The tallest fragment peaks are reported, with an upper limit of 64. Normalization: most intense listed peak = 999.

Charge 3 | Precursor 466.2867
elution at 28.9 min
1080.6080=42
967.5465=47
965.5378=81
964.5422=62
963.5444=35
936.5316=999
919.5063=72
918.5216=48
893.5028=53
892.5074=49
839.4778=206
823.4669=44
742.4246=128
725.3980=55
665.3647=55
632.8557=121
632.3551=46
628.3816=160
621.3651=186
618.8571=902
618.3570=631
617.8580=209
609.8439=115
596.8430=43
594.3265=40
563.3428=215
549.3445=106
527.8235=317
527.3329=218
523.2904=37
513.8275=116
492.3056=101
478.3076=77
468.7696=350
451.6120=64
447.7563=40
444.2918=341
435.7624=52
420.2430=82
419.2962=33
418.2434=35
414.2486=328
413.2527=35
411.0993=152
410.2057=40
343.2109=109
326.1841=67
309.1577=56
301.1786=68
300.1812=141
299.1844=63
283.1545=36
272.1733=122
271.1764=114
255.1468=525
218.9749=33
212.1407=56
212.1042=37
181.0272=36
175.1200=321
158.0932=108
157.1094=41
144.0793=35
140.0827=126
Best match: [TMTpro]-RPPNTLAAPR (0.99)
Mods: a TMTpro tag on the N-terminus | Molecular formula: C55[13C]7H106N18[15N]2O16 | Calculated monoisotopic mass: 1395.8271 Da | Precursor mass error: +8.0 ppm | Explained intensity: 53% | Backbone bonds with an ion: 9 of 9 | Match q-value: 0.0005 | Protein: SH3 and multiple ankyrin repeat domains protein 2 (Shank2, Q80Z38) | Taxon: Mus musculus
Fragment assignments: y1-H2O (157.1094) | y1-NH3 (158.0932) | y1 (175.1200) | internal PN (212.1042) | y2-NH3 (255.1468) | b2-NH3^2 (271.1764) | y2 (272.1733) | internal PPN (309.1577) | y3-NH3 (326.1841) | y3 (343.2109) | internal PPNT (410.2057) | y4 (414.2486) | y8^2 (420.2430) | b5^2 (435.7624) | y9^2 (468.7696) | b6^2 (492.3056) | internal PPNTL (523.2904) | y5 (527.3329) | b7^2 (527.8235) | b8^2 (563.3428) | internal PPNTLA (594.3265) | y6 (628.3816) | y7-NH3 (725.3980) | y7 (742.4246) | y8 (839.4778) | y9-H2O (918.5216) | y9-NH3 (919.5063) | y9 (936.5316)

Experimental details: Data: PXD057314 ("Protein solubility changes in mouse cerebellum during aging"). Origin (species): Mus musculus. Recorded for this sample: run type: fraction series; material: cerebellum; fraction: 64. Digested with trypsin. Instrument used: Orbitrap Exploris 480. Fragmentation used: HCD.